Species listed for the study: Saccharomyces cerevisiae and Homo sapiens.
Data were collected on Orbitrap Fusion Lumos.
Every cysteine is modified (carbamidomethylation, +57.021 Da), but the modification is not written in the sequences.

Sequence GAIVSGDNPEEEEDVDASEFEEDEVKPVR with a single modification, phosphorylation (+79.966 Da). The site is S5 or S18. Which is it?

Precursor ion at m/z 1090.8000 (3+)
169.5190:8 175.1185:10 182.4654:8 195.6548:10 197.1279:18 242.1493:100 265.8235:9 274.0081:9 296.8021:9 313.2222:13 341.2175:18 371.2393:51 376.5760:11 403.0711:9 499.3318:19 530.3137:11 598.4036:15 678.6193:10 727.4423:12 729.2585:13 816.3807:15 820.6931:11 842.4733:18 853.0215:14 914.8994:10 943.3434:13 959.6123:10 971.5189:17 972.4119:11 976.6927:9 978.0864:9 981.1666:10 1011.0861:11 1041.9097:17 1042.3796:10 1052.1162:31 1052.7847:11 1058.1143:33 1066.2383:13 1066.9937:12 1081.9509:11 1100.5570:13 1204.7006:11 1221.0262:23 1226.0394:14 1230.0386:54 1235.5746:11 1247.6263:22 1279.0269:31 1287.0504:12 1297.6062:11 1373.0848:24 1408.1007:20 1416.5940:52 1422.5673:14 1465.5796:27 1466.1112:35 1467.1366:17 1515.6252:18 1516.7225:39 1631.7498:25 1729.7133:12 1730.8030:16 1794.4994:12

S18 bears the modification, and the peptide is GAIVSGDNPEEEEDVDAS[+79.9663]EFEEDEVKPVR. S18, not S5, is consistent with y16++ at 972.4119, y21++ at 1279.0269 and y14 at 1729.7133.

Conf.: 99%
Interpreted peaks:
mz,ion
242.1493,b3
1230.0386,y21-H3PO4++
1416.5940,y25-H3PO4++
371.2393,y3
1516.7225,y13-H3PO4
1466.1112,y26-H3PO4++
1279.0269,y21++
1465.5796,y25++
1631.7498,y14-H3PO4
1373.0848,y24-H3PO4++
1247.6263,y10
499.3318,y4
197.1279,internal PV
341.2175,b4
842.4733,y7
971.5189,y8
1730.8030,y15-H3PO4
816.3807,y14-H3PO4++
598.4036,y5
313.2222,a4
1100.5570,y9
729.2585,internal PEEEED
1729.7133,y14
727.4423,y6
1287.0504,y22-H3PO4++
972.4119,y16++
914.8994,y15++
175.1185,y1